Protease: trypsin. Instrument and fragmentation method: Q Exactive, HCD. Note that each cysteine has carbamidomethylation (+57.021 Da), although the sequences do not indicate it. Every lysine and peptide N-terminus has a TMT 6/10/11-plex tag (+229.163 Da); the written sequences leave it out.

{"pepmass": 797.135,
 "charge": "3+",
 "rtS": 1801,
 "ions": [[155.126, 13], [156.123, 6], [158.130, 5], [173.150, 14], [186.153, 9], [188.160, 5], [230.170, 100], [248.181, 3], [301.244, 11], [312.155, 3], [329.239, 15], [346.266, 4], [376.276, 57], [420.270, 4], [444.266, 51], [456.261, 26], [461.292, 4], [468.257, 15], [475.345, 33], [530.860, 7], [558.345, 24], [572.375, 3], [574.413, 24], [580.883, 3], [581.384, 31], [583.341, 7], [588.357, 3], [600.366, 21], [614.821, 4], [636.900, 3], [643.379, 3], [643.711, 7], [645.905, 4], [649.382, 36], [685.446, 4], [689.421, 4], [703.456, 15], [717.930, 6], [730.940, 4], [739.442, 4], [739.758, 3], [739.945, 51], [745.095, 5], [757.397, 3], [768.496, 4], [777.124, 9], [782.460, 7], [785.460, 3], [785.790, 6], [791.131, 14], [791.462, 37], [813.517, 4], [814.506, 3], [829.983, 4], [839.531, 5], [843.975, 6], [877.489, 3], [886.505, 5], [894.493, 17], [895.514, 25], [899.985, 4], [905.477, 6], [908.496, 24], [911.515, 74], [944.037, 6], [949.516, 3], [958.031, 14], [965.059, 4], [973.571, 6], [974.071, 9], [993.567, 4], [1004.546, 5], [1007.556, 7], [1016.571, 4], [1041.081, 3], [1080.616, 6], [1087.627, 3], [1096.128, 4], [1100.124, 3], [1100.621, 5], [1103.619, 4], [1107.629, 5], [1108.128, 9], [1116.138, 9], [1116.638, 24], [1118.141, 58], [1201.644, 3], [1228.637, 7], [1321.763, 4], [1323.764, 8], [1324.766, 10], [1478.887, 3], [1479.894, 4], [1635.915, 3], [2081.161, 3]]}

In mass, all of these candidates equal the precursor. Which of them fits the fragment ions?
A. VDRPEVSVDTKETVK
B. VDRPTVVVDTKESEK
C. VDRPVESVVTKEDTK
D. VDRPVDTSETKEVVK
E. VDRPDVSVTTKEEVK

Best fit: D

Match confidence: 0.99
Marked peaks: 230.170 whole tag, 911.515 b6, 376.276 y1, 739.945 y9++, 444.266 b2, 791.462 p-NH3+++, 649.382 y13+++, 475.345 y2, 581.384 y6++, 456.261 b6++, 895.514 y12++, 574.413 y3, 908.496 b12++, 600.366 b3, 894.493 b6-NH3, 329.239 b1, 468.257 internal DRPV, 703.456 y4, 791.131 p-H2O+++, 958.031 b13++, 301.244 a1, 974.071 y13++ M+1, 530.860 y5++, 1228.637 b9, 1007.556 b14++, 583.341 b3-NH3, 973.571 y13++, 843.975 b11++, 645.905 y7++, 614.821 b9++, 689.421 y8++, 1479.894 y9 M+1, 899.985 b12-NH3++, 730.940 y9-H2O++, 965.059 y13-NH3++, 685.446 y4-H2O, 572.375 a3, 1478.887 y9, 312.155 internal PVD, 949.516 b13-NH3++, 588.357 internal ETK, 636.900 y7-H2O++